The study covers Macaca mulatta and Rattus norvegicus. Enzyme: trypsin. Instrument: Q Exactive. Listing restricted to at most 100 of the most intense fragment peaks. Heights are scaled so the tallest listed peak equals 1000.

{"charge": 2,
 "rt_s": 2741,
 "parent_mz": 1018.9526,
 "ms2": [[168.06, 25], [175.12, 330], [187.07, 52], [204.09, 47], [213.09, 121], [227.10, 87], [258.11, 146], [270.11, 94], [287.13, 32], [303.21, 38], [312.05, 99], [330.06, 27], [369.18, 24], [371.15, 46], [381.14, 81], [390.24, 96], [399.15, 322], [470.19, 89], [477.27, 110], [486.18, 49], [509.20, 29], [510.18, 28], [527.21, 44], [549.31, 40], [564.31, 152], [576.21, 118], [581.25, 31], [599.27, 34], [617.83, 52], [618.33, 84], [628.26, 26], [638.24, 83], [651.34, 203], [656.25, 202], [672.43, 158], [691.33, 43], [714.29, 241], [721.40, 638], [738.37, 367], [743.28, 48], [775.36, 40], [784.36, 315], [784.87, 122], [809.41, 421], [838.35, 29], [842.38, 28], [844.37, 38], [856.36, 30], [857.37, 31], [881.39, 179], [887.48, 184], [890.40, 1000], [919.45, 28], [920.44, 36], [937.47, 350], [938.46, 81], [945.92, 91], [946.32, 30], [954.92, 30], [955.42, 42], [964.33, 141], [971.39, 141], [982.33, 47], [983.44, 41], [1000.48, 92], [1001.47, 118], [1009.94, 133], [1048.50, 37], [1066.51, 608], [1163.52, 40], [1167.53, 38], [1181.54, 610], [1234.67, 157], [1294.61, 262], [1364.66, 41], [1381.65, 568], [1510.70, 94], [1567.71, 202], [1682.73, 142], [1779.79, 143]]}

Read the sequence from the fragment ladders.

A precursor at m/z 1018.9526 with charge 2+ means a neutral mass of 2035.891 Da.

y ladder, read from the C-terminal end, beginning with water plus a proton (19.018):
y1 175.12: +156.10 = R
y2 303.21: +128.09 = K
y3 390.24: +87.03 = S
y4 477.27: +87.03 = S
y5 564.31: +87.04 = S
y6 651.34: +87.03 = S
y7 738.37: +87.03 = S
y8 809.41: +71.04 = A
y9 937.47: +128.06 = Q
y10 1066.51: +129.04 = E
y11 1181.54: +115.03 = D
y12 1294.61: +113.07 = L/I
y13 1381.65: +87.04 = S
y14 1510.70: +129.05 = E
y15 1567.71: +57.01 = G
y16 1682.73: +115.02 = D
y17 1779.79: +97.06 = P
How far from the last y ion to MH+? 257.11 = a gap that fits A + W, or E + Q (order open)

b ions in order from the N-terminus, measured from a proton (1.007):
b? 258.11: +257.10 = a gap that fits A + W, or E + Q (order open)
b? 470.19: +212.08 = a gap that fits D + P (order open)
b? 527.21: +57.02 = G
b? 656.25: +129.04 = E
b? 743.28: +87.03 = S
b? 856.36: +113.08 = L/I
b? 971.39: +115.03 = D

That gives [gap 257.10]PDGESLDEQASSSSSKR; these steps do not settle the rest. L = Leu or Ile.

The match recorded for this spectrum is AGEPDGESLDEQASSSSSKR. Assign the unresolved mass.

- AGE: calculated 257.101, observed 257.10
Peptide mass: 2035.893 Da (calculated).

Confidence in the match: secure, 99%
Ions assigned:
y1	175.12
int(GE)	187.07
int(PD)	213.09
int(EP)	227.10
b3	258.11
int(PDG)	270.11
int(QAS)	287.13
y2	303.21
y3	390.24
int(GEPD)	399.15
b5	470.19
y4	477.27
int(PDGES)	486.18
b6-H2O	509.20
b6	527.21
y5	564.31
int(PDGESL)	599.27
b7-H2O	638.24
y6	651.34
b7	656.25
y13^2	691.33
y7	738.37
b8	743.28
y15-H2O^2	775.36
y15^2	784.36
y8	809.41
b9-H2O	838.35
b9	856.36
y17-H2O^2	881.39
y17^2	890.40
y9-H2O	919.45
y9-NH3	920.44
y9	937.47
y18-H2O^2	945.92
y18^2	954.92
y18^2 13C	955.42
b10	971.39
y19^2	983.44
parent-H2O^2	1009.94
y10-H2O	1048.50
y10	1066.51
y11-H2O	1163.52
y11	1181.54
y12	1294.61
y13	1381.65
y14	1510.70
y15	1567.71
y16	1682.73
y17	1779.79